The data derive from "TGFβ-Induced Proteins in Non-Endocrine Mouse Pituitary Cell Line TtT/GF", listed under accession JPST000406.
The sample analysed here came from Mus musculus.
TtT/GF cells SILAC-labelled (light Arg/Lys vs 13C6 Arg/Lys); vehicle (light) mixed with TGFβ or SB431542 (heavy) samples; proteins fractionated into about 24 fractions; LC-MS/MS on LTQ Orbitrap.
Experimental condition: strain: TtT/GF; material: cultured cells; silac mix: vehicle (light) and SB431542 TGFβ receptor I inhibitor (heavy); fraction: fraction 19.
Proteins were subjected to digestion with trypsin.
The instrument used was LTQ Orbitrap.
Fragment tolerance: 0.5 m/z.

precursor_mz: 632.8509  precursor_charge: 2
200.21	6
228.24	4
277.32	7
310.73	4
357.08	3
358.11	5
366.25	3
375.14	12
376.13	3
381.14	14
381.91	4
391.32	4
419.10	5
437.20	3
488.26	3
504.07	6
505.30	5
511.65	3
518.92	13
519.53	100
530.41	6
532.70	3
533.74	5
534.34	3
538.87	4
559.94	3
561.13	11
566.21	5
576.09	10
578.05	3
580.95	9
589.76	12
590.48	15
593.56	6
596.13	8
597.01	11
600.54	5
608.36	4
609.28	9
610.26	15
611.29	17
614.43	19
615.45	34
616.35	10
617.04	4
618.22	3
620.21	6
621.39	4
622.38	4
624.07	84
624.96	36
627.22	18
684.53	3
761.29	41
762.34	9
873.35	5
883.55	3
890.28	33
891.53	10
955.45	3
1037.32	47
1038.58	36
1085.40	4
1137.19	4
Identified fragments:
627.22	y5
761.29	y6 +K[+6.0201]
381.14	y6++
890.28	y7 +E
1037.32	y8 +F
519.53	y8++
576.09	y9++ +I
375.14	b3 +NIF
504.07	b4 +E
873.35	y7-NH3
357.08	b3-H2O
358.11	b3-NH3
620.21	b5-H2O
610.26	y5-NH3 or a5
624.07	p-H2O++
376.13	b3 isotope
762.34	y6 isotope
Putative peptide: NIFEK[+6.0201]PFMAR[+6.0201]
ID confidence: 99%
Other possibilities: n/a
Calculated monoisotopic mass: 1263.6837 Da
Error: +2.8 ppm
Backbone bonds with an ion: 5 of 9
Organism: Mus musculus
Precursor neutral mass: 1263.687 Da
Order taken from the database: P6-R10